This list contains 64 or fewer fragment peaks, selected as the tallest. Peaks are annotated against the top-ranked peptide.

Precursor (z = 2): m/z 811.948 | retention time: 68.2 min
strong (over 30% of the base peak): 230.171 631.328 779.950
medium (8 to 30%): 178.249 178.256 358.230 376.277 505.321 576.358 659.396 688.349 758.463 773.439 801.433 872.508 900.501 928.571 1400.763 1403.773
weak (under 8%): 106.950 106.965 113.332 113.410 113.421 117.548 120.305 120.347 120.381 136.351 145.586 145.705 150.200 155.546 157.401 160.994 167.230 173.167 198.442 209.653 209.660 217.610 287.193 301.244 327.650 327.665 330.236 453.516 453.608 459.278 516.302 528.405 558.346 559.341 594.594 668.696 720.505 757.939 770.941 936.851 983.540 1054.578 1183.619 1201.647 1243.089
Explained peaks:
- parent-CH4SO^2, 779.950
- cleaved tag, 230.171
- b(5), 631.328
- b(7), 801.433
- a(8), 872.508
- a(7), 773.439
- y(7)-CH4SO, 928.571
- b(6), 688.349
- y(1), 376.277
- y(5)-CH4SO, 758.463
- b(8), 900.501
- y(4)-CH4SO, 659.396
- y(3), 576.358
- b(2), 358.230
- y(2), 505.321
- b(1), 287.193
- b(3), 459.278
- b(11)-CH4SO, 1183.619
- b(9)-CH4SO, 983.540
- b(4), 516.302
- b(10)-CH4SO, 1054.578
- y(3)-H2O, 558.346
- a(2), 330.236
Top hit: [TMT6plex]-GATGDGIVM[Oxidation]AEK[TMT6plex]
ID confidence: high
Mods: a TMT 6/10/11-plex tag on the N-terminus, oxidation on M9 and a TMT 6/10/11-plex tag on K12 | Calculated mass: 1621.8751 Da | Cleavages seen: 11 of 11 | Protein match: Urocanate reductase (Dhaf_4309, B8FUP4) | Residues: 256-267 | Precursor neutral mass: 1621.881 Da

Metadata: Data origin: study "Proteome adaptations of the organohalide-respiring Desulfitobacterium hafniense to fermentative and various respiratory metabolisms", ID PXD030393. The specimen is from Desulfitobacterium hafniense DCB-2. Conditions of this sample: strain: DCB-2; material: cells; extract: OFF-Gel peptide fraction; fraction: 03. Protease used: trypsin. Precursors were fragmented using HCD; instrument: Orbitrap Fusion Lumos.